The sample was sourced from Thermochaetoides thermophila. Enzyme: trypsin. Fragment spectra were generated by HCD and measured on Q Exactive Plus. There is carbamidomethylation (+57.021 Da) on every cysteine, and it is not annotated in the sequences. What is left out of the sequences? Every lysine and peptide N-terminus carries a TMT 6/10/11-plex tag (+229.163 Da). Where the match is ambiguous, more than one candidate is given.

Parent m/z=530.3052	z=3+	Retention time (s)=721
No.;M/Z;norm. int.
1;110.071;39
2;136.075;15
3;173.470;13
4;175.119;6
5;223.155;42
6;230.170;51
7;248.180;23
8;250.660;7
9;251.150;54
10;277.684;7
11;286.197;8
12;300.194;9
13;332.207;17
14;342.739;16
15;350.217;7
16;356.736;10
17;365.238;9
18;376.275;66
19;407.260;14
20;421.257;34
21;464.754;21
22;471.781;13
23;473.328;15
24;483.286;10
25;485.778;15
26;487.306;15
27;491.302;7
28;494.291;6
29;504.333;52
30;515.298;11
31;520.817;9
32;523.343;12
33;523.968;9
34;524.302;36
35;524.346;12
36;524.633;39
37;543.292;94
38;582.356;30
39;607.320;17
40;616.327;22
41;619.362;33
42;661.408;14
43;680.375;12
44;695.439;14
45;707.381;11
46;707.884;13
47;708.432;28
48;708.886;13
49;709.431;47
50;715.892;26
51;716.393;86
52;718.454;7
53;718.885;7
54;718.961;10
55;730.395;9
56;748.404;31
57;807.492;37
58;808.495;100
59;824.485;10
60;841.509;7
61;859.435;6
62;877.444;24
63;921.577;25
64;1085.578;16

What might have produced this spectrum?
#1 RNVLEEDQK (confidence 99%)

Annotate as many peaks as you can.
543.292 -> b7^2, 376.275 -> y1, 504.333 -> y2, 230.170 -> cleaved tag, 524.633 -> precursor-17^3, 524.302 -> precursor-18^3, 421.257 -> b5^2, 619.362 -> y3, 748.404 -> y4, 582.356 -> b3-17, 877.444 -> y5, 607.320 -> b8^2, 1085.578 -> b7, 487.306 -> y2-17, 485.778 -> b6^2, 695.439 -> b4-17, 356.736 -> b4^2, 824.485 -> b5-17, 483.286 -> b2-17, 730.395 -> y4-18, 300.194 -> b3^2, 250.660 -> b2^2, 841.509 -> b5, 859.435 -> y5-18

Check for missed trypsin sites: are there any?
Missed after R1; count 1.